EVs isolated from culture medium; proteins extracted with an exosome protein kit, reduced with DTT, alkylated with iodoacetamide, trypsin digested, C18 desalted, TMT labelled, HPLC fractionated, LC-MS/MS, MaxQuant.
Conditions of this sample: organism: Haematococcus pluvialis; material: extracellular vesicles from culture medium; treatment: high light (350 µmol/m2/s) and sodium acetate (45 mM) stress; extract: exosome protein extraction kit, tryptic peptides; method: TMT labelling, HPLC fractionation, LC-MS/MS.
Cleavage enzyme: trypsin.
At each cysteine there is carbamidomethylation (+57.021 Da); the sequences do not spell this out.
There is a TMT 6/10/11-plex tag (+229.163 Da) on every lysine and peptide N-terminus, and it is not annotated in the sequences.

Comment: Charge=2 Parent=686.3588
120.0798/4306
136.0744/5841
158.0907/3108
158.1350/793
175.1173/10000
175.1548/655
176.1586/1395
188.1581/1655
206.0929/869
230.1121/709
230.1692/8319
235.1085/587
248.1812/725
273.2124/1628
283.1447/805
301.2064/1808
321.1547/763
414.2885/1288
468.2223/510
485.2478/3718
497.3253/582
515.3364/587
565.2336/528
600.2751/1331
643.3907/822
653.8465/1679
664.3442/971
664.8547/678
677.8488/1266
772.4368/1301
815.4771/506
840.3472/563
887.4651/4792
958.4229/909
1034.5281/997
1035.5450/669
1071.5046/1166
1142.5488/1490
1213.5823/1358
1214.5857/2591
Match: ALTQEDFYR, probability 0.99
PTMs: only the fixed ones; Formula: C59[13C]4H95N14[15N]O19; Theoretical neutral mass: 1370.7033 Da; Mass error: -0.2 ppm; Matched intensity: 76%; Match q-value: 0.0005; Protein match: Clp ATPase C-terminal domain-containing protein (HaLaN_20382, A0A699ZNY7); Residues: 141-149; Precursor neutral mass: 1370.703 Da; Order not fixed by the main ion series: none
Peak annotations:
175.1173 → y1
230.1692 → tag ion
136.0744 → imm Y
887.4651 → b6
120.0798 → imm F
485.2478 → y3
158.0907 → y1-17
301.2064 → b1
273.2124 → a1
600.2751 → y4
772.4368 → b5
414.2885 → b2
677.8488 → precursor-17^2+
1071.5046 → y8
1034.5281 → b7
958.4229 → y7
643.3907 → b4
321.1547 → y2-17
230.1121 → internal TQ
515.3364 → b3
497.3253 → b3-18
840.3472 → y6-17
468.2223 → y3-17